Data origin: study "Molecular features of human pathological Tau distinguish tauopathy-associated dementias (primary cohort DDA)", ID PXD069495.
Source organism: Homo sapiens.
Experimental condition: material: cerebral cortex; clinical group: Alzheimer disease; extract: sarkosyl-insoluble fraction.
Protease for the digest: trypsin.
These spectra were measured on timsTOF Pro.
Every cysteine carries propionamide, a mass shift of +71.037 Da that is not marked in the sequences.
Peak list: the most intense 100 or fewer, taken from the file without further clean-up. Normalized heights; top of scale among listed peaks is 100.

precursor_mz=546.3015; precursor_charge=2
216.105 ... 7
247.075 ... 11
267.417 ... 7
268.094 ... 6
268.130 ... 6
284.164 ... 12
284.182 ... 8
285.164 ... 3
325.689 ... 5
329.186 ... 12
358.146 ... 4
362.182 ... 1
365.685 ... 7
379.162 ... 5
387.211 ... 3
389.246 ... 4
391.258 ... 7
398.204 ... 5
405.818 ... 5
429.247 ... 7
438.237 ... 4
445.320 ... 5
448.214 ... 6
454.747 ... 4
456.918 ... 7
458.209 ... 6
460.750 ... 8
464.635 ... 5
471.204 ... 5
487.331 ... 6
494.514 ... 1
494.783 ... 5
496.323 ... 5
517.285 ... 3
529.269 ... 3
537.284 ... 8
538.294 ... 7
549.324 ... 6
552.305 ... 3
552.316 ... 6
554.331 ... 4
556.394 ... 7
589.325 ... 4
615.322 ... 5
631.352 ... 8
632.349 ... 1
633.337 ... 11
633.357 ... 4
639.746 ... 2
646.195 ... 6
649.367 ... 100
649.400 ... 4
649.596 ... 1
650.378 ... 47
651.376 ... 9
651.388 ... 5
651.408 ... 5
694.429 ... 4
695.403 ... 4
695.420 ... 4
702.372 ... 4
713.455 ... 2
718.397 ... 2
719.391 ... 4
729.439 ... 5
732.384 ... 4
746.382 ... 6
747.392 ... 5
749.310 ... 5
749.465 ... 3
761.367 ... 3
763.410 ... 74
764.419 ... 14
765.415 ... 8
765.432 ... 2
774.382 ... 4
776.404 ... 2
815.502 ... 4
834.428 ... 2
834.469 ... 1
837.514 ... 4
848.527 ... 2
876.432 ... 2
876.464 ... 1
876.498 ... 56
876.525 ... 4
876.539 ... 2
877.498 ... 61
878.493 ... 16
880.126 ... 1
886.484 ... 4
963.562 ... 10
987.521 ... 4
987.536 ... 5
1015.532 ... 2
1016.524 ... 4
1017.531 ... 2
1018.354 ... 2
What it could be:
  SQLNPYTLR [very strong]
Modifications: none
Calculated mass: 1090.5771 Da
Explained intensity: 45%
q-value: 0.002
Precursor neutral mass: 1090.588 Da
Specificity: one end was not made by the enzyme
Stretches of unproven order: S1-Q2, T7-R9
Identified fragments: y(3) 389.246 | y(4) 552.316 | y(5) 649.367 | y(6) 763.410 | y(7) 876.498 | b(3) 329.186 | y(5)-H2O 631.352 | y(6)-NH3 746.382 | y(8)-NH3 987.521 | p-H2O(2+) 537.284 | y(6)-NH3 iso1 747.392 | y(6) iso1 764.419 | y(7) iso1 877.498